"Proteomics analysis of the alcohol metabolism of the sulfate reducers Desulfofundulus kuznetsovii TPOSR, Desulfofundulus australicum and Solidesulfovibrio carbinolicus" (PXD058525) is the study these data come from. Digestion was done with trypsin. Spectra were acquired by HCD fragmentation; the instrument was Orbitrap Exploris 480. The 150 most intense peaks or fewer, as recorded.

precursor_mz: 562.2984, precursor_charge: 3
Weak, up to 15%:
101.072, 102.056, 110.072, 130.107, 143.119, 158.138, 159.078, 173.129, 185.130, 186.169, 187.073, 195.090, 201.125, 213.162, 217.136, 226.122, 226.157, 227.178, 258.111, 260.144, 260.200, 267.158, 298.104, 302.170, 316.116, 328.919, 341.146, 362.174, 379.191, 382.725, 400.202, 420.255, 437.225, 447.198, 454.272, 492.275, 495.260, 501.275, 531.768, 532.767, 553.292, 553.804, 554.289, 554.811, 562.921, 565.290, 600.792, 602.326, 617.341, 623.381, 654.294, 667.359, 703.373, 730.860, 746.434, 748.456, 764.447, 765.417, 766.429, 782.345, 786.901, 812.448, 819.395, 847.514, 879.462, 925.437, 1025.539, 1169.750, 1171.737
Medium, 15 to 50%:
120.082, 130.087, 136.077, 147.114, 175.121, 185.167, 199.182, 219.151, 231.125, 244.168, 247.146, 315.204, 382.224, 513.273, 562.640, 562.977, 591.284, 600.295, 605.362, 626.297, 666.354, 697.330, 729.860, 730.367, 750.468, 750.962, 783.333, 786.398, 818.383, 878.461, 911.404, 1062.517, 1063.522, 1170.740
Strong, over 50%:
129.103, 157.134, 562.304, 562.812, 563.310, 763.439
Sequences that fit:
  LLMKHPFDTTADAPK, probability 99%
PTMs: none
Calculated mass: 1683.8654 Da
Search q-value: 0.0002
Protein match: Alpha/beta hydrolase (C3Y92_19250, A0A4P6HUS7)
Position in protein: 196-210
Precursor neutral mass: 1683.873 Da
Order taken from the database: M3-K4, P6-F7, A11-D12
Fragment ions:
- 562.304: precursor^3+
- 129.103: y1-H2O
- 1062.517: y10
- 199.182: a2
- 147.114: y1
- 120.082: Imm-F
- 244.168: y2
- 730.367: y13^2+ iso1
- 786.398: y14^2+
- 562.640: precursor^3+ iso1
- 1063.522: y10 iso1
- 729.860: y13^2+
- 600.295: y11^2+
- 591.284: y11-H2O^2+
- 130.087: y1-NH3
- 562.977: precursor^3+ iso2
- 605.362: b5-H2O
- 818.383: y8
- 315.204: y3
- 600.792: y11^2+ iso1
- 786.901: y14^2+ iso1
- 130.107: y1-H2O iso1
- 258.111: int ADA
- 110.072: Imm-H
- 227.178: b2
- 226.157: y2-H2O
- 623.381: b5
- 703.373: y7
- 602.326: y6
- 531.768: y10^2+
- 501.275: y5